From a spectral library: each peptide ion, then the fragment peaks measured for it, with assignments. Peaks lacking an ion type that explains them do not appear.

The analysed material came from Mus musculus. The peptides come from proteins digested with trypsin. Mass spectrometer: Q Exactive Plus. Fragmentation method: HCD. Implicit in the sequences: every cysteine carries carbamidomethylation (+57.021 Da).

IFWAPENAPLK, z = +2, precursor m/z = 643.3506
picco 120.081 int. 43 "imm(F)"
picco 129.102 int. 7 "y1-H2O"
picco 130.086 int. 4 "y1-NH3"
picco 147.112 int. 10 "y1"
picco 159.091 int. 70 "imm(W)"
picco 183.149 int. 3 "int(PL-CO)"
picco 199.106 int. 2 "int(PE-CO)"
picco 211.143 int. 3 "int(PL)"
picco 227.102 int. 5 "int(PE)"
picco 230.128 int. 11 "int(WA-CO)"
picco 233.164 int. 56 "a2"
picco 258.123 int. 10 "int(WA)"
picco 260.197 int. 3 "y2"
picco 261.159 int. 25 "b2"
picco 306.159 int. 6 "int(FW-CO)"
picco 334.154 int. 11 "int(FW)"
picco 339.238 int. 3 "y3-H2O"
picco 341.145 int. 8 "int(PEN)"
picco 357.248 int. 29 "y3"
picco 384.715 int. 19 "y7^2"
picco 405.189 int. 4 "int(FWA)"
picco 412.181 int. 15 "int(APEN)"
picco 428.286 int. 10 "y4"
picco 447.237 int. 12 "b3"
picco 504.759 int. 2 "y9-NH3^2"
picco 518.275 int. 8 "b4"
picco 542.328 int. 11 "y5"
picco 622.315 int. 3 "int(PENAPL)"
picco 671.372 int. 5 "y6"
picco 750.419 int. 2 "y7-H2O"
picco 751.401 int. 4 "y7-NH3"
picco 768.422 int. 100 "y7"
picco 839.459 int. 36 "y8"
picco 1025.538 int. 32 "y9"
picco 1172.605 int. 3 "y10"
Est. probability: 0.99